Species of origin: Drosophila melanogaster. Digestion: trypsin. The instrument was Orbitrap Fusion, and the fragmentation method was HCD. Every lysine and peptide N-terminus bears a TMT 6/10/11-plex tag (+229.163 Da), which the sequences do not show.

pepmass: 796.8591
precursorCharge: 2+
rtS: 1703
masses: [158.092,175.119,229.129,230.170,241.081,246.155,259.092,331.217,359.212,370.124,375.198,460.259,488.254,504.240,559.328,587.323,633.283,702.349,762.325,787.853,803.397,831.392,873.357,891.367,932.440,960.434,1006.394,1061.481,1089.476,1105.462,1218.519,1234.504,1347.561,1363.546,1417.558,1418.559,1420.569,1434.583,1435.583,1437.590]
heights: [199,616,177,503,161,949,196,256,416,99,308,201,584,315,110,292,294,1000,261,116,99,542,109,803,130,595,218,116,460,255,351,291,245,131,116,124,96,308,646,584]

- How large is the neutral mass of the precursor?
  1591.704 Da, calculated as (m/z − 1.00728) × 2.

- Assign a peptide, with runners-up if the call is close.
  EEVDEEEEEAR 0.99

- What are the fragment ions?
  * 175.119 = y1
* 246.155 = y2
* 375.198 = y3
* 504.240 = y4
* 633.283 = y5
* 762.325 = y6
* 891.367 = y7
* 1006.394 = y8
* 1105.462 = y9
* 1234.504 = y10
* 359.212 = b1
* 488.254 = b2
* 587.323 = b3
* 702.349 = b4
* 831.392 = b5
* 960.434 = b6
* 1089.476 = b7
* 1218.519 = b8
* 1347.561 = b9
* 158.092 = y1-NH3
* 229.129 = y2-NH3
* 873.357 = y7-H2O
* 331.217 = a1
* 460.259 = a2
* 559.328 = a3
* 803.397 = a5
* 932.440 = a6
* 1061.481 = a7
* 787.853 = prec-H2O++
* 241.081 = int(EE-H2O)
* 259.092 = int(EE)
* 230.170 = intact tag

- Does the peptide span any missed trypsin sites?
  None were missed.

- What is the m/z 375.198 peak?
  It is y3 at m/z 375.198: the last 3 residues (EAR), charge 1+.